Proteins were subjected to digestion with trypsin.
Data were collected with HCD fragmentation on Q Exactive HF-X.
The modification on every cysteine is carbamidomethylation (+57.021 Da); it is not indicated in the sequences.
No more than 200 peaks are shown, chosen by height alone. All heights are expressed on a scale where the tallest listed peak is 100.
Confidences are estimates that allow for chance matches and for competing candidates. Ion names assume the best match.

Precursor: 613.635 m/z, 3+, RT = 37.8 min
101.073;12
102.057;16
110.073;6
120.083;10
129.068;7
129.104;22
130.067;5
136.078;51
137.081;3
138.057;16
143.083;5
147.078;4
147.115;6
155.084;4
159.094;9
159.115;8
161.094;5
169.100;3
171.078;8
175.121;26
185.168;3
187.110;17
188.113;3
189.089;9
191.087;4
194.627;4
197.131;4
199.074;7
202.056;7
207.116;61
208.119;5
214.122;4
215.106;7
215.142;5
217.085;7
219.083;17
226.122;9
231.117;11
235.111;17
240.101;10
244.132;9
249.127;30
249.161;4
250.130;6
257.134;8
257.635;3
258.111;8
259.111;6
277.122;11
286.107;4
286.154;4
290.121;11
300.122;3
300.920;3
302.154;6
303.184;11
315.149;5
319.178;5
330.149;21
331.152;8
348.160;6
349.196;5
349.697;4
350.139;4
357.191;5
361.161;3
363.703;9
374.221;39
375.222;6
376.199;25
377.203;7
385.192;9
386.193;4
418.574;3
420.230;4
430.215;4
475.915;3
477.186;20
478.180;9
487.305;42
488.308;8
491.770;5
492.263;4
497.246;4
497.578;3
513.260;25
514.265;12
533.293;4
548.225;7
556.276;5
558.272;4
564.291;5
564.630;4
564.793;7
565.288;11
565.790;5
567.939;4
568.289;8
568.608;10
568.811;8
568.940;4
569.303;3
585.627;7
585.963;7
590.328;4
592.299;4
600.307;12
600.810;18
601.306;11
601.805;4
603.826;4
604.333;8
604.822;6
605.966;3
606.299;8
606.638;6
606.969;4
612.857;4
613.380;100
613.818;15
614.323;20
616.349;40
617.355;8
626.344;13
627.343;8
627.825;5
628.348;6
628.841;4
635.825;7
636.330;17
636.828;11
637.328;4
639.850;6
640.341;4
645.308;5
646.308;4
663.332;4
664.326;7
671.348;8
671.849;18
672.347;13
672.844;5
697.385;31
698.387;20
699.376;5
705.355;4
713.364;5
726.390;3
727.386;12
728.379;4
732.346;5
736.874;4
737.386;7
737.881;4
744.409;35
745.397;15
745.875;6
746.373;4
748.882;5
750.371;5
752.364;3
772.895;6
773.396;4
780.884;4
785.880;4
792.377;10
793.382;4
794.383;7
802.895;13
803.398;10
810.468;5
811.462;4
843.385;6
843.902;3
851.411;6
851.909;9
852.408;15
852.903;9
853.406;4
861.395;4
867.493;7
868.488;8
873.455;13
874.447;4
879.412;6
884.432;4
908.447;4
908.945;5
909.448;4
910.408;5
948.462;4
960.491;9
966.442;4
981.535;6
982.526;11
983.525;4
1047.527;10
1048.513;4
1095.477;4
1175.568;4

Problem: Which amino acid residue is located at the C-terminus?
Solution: Residue: arginine (R).

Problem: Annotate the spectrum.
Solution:
175.121 y(1) +R
303.184 y(2) +Q
374.221 y(3) +A
487.305 y(4) +L
616.349 y(5) +E
744.409 y(6) +Q
873.455 y(7) +E
960.491 y(8) +S
1047.527 y(9) +S
802.895 y(13)^2+
884.432 y(14)^2+ +Y
235.111 b(2) +AY
350.139 b(3) +D
792.377 b(6) +KWQ
879.412 b(7) +S
966.442 b(8) +S
286.154 y(2)-NH3
357.191 y(3)-NH3
727.386 y(6)-NH3
363.703 y(6)-H2O^2+
736.874 y(12)-NH3^2+
794.383 y(13)-NH3^2+
861.395 b(7)-H2O
207.116 a(2)
851.411 a(7)
430.215 DKW internal
558.272 DKWQ internal
101.073 immonium Q
102.057 immonium E
136.078 immonium Y
159.094 immonium W
137.081 immonium Y iso1
208.119 a(2) iso1
375.222 y(3) iso1
488.308 y(4) iso1
617.355 y(5) iso1
793.382 b(6) iso1
803.398 y(13)^2+ iso1

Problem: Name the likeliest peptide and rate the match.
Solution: AYDKWQSSEQELAQR (prob. 99%)
Probably co-isolated: EFAM[Oxidation]AAAM[Oxidation]NGIALHGGSR (3+), giving b(2) 277.122, y(3) 319.178, b(3) 348.160, y(4) 376.199, y(5) 513.260, y(6) 626.344, y(7) 697.385, y(8) 810.468, y(9) 867.493, y(10) 981.535